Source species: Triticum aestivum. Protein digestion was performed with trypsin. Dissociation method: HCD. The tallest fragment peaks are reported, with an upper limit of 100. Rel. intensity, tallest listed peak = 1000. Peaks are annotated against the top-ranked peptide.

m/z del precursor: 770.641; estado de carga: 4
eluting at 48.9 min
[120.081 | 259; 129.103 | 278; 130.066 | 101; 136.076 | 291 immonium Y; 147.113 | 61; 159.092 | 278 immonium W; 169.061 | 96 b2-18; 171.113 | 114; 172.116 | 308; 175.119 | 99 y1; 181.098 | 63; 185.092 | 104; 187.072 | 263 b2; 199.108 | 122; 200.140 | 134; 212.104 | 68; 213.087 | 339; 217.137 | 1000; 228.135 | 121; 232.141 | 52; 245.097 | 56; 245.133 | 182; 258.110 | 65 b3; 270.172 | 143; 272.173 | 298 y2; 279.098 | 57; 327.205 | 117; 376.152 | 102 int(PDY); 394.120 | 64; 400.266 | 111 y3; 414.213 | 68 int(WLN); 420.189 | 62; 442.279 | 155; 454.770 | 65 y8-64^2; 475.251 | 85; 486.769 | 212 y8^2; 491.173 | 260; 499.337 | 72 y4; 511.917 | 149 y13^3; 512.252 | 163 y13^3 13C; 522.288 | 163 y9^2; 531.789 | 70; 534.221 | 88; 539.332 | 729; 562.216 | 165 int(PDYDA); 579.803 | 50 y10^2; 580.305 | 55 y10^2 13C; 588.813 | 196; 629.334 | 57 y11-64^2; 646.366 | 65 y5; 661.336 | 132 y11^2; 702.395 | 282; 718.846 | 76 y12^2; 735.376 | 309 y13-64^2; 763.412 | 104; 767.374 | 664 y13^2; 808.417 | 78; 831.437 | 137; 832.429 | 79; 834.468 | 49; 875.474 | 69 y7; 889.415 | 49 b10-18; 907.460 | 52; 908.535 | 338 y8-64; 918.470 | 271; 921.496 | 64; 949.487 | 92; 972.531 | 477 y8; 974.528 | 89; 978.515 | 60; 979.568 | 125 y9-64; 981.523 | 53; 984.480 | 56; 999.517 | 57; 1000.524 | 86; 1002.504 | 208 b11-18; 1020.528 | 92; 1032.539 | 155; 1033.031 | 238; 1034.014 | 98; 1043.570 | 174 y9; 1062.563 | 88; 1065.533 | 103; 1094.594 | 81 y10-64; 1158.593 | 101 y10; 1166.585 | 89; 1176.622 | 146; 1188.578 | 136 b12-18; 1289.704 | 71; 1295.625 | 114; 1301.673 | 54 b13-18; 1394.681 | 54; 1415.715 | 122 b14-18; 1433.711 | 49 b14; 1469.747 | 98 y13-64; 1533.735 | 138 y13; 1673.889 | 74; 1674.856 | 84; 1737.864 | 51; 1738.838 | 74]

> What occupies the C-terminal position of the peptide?
The residue is arginine (R).

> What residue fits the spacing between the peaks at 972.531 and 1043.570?
The gap equals 71.039 and corresponds to alanine (A), which has a residue mass of 71.037.

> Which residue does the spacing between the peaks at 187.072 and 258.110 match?
With a residue mass of 71.037, alanine (A) matches the gap of 71.038.

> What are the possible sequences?
EGAPTAVSHGLWLNIPDYDAPTQM(ox)VKPR
Certainty: 99%
Other possibilities: none in contention
Likely co-fragmented peptide: MIPTKPM(ox)VVETFSEYPPLGR, charge 3, m/z 770.06; its peaks: y2 232.141, b2 245.133, y4 442.279, y5 539.332, y6 702.395, y7 831.437, y8 918.470, y9 1065.533, y10 1166.585, y11 1295.625, y15 1737.864